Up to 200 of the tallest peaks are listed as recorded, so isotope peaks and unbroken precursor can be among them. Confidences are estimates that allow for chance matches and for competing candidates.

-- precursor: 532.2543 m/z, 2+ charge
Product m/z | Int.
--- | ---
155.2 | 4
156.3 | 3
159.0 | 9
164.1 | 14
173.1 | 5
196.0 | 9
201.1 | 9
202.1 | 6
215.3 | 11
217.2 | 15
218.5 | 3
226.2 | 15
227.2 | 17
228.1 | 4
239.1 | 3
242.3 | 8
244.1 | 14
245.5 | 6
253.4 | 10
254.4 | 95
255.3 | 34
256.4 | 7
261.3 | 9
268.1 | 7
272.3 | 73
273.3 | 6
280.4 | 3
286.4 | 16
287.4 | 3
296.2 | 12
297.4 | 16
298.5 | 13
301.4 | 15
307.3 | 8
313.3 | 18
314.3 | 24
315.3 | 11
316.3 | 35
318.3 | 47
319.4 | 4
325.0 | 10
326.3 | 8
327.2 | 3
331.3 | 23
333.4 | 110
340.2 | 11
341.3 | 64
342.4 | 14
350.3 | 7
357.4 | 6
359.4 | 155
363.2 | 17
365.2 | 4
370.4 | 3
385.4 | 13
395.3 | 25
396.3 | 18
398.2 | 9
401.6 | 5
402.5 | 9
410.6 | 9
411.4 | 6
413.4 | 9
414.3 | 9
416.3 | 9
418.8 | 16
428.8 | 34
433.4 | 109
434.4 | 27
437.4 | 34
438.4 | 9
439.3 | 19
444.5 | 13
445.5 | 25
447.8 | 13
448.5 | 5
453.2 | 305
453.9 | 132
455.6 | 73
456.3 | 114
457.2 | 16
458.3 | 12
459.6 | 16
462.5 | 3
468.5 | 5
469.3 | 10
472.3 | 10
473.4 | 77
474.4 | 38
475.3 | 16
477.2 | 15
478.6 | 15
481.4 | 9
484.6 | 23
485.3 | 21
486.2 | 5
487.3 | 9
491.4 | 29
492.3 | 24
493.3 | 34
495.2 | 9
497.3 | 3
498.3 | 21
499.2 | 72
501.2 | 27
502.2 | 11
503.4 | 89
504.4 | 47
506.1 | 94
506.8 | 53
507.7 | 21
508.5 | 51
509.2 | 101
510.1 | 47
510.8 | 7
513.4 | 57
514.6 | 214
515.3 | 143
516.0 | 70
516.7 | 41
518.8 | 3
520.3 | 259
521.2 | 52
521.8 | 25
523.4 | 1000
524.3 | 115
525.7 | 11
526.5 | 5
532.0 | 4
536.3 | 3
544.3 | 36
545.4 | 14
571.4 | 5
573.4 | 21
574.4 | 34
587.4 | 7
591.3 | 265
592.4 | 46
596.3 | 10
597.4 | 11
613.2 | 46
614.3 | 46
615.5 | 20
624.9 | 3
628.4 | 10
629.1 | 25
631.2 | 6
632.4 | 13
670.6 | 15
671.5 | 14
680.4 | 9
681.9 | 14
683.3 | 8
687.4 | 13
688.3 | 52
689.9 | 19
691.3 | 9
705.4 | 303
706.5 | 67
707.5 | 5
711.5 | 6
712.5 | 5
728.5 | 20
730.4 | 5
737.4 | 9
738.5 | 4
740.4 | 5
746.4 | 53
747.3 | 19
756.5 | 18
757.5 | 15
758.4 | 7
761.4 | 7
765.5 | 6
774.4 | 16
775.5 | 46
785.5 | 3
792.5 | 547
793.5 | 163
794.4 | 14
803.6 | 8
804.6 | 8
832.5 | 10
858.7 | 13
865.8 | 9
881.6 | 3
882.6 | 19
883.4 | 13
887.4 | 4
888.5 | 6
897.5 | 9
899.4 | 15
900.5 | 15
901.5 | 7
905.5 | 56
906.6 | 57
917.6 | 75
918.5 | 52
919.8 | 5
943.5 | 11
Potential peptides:
1. GTISNASDGNK (confidence 99%)
Monoisotopic mass: 1062.4942 Da; Mass error: -0.1 ppm; Share of listed intensity explained: 56%; Bonds covered: 8 of 10
Annotated peaks: 318.3 y3 | 433.4 y4 | 520.3 y5 | 591.3 y6 | 705.4 y7 | 792.5 y8 | 905.5 y9 | 453.2 y9²⁺ | 272.3 b3 | 359.4 b4 | 473.4 b5 | 544.3 b6 | 746.4 b8 | 917.6 b10 | 503.4 y5-NH3 | 573.4 y6-H2O | 574.4 y6-NH3 | 254.4 b3-H2O | 341.3 b4-H2O | 456.3 b5-NH3 | 331.3 a4 | 523.4 prec-H2O²⁺ | 434.4 y4 isotope | 457.2 b5-NH3 isotope | 521.2 y5 isotope | 545.4 b6 isotope | 592.4 y6 isotope | 706.5 y7 isotope | 747.3 b8 isotope | 793.5 y8 isotope | 918.5 b10 isotope

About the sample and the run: The study covers Bathymodiolus thermophilus and Bathymodiolus azoricus. Proteins were subjected to digestion with trypsin. Fragment m/z values are accurate only to about 0.5.